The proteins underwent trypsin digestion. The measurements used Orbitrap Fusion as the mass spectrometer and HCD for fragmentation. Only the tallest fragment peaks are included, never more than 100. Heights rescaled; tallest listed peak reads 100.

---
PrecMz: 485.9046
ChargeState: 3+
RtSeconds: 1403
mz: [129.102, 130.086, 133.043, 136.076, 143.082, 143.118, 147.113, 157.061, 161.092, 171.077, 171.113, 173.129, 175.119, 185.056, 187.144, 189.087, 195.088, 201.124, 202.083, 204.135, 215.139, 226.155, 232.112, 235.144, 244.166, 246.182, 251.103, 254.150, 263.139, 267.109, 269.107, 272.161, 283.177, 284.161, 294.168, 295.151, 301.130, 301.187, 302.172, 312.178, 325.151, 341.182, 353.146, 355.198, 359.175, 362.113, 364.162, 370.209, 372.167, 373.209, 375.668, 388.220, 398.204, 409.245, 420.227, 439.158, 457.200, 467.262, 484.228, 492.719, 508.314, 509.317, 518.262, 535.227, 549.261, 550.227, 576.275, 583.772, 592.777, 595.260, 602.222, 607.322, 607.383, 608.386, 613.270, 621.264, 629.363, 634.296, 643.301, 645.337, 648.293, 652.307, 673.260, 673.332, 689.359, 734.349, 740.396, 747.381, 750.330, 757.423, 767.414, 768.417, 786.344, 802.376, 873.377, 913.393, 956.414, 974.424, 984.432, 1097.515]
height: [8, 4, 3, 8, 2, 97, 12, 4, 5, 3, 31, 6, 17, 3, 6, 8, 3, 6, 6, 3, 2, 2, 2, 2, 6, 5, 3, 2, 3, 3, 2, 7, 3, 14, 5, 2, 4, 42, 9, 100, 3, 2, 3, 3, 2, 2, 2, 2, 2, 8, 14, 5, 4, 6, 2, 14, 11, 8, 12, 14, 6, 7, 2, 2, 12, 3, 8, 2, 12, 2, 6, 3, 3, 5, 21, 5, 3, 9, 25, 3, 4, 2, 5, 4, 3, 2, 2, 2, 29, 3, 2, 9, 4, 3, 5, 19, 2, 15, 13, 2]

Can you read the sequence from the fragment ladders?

The neutral mass is 1454.692 Da for the 3+ precursor at m/z 485.9046.

y ladder, starting at 19.018 for water plus a proton, read from the C-terminus:
y1 175.119: +156.101 = R
y2 312.178: +137.059 = H
y4 484.228: +172.050 = a gap that could be D + G
y5 613.270: +129.042 = E
y6 750.330: +137.060 = H
y7 913.393: +163.063 = Y
y8 984.432: +71.039 = A
y9 1097.515: +113.083 = L/I
Taking the last y ion from MH+ leaves 358.18 = a gap of unknown composition

b ions in order from the N-terminus, measured from a proton (1.007):
b2 171.113: +170.106 = a gap that could be A + V, or G + L/I
b3 272.161: +101.048 = T

The complement of y 1097.515 lies 87.03 from b 272.161: S

Together the steps give {170.106}TSLAYHE{172.050}HR, with each open stretch written as its mass. I and L are not distinguished.

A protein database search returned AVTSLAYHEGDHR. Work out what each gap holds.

170.106: AV, 170.106 by calculation
172.050: GD, 172.048 by calculation
Peptide mass: 1454.690 Da (calculated).

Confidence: 99%
Matched peaks: 175.119: y1 | 312.178: y2 | 484.228: y4 | 613.270: y5 | 750.330: y6 | 375.668: y6²⁺ | 913.393: y7 | 457.200: y7²⁺ | 984.432: y8 | 492.719: y8²⁺ | 1097.515: y9 | 549.261: y9²⁺ | 592.777: y10²⁺ | 643.301: y11²⁺ | 171.113: b2 | 272.161: b3 | 294.168: y2-H2O | 295.151: y2-NH3 | 595.260: y5-H2O | 583.772: y10-H2O²⁺ | 634.296: y11-H2O²⁺ | 254.150: b3-H2O | 341.182: b4-H2O | 143.118: a2 | 244.166: a3 | 161.092: int(TS-CO) | 171.077: int(TS-H2O) | 173.129: int(VT-CO) | 189.087: int(TS) | 201.124: int(VT) | 267.109: int(HE) | 284.161: int(TSL-H2O) | 301.130: int(YH) | 302.172: int(TSL) | 372.167: int(AYH) | 373.209: int(TSLA) | 439.158: int(HEGD) | 136.076: immonium Y
Likely interfering peptide: SNC[Carbamidomethyl]VVYVK/2 at m/z 484.75, with 147.113: y1 | 202.083: b2 | 246.182: y2 | 362.113: b3 | 409.245: y3 | 508.314: y4 | 607.383: y5 | 767.414: y6